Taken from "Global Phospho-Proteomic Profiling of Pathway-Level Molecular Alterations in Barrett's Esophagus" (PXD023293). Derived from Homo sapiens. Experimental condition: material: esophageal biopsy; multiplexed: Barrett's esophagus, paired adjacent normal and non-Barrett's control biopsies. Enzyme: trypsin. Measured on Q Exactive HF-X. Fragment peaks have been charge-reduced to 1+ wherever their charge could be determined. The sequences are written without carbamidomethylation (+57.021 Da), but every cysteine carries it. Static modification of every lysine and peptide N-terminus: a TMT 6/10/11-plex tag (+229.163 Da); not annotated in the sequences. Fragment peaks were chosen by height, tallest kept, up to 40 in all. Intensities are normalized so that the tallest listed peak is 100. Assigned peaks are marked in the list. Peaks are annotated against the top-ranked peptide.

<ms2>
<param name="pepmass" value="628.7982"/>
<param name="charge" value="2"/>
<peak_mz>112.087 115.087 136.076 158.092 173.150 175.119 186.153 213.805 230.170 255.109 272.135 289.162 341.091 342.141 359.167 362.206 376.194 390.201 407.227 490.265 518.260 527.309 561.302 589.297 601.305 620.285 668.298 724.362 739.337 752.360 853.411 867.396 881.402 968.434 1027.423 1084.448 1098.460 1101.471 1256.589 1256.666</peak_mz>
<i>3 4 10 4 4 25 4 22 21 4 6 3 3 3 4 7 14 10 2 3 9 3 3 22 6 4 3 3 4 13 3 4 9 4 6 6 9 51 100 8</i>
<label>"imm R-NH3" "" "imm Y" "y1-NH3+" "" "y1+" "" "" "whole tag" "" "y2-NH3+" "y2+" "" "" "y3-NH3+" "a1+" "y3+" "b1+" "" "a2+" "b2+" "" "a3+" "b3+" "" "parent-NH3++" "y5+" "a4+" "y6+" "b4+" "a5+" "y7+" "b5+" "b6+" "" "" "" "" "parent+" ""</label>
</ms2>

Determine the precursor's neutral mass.
1255.582 Da, obtained as 2 × (m/z − 1.00728).

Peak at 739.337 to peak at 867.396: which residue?
The match is glutamine (Q): gap 128.059, residue mass 128.059.

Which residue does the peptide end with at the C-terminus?
Arginine, i.e. R.

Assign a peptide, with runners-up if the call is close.
CQAYESNR
Reliability: 99%
Next best: -

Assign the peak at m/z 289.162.
mz=289.162; ion=y2+; description=the last 2 residues (NR), charge 1+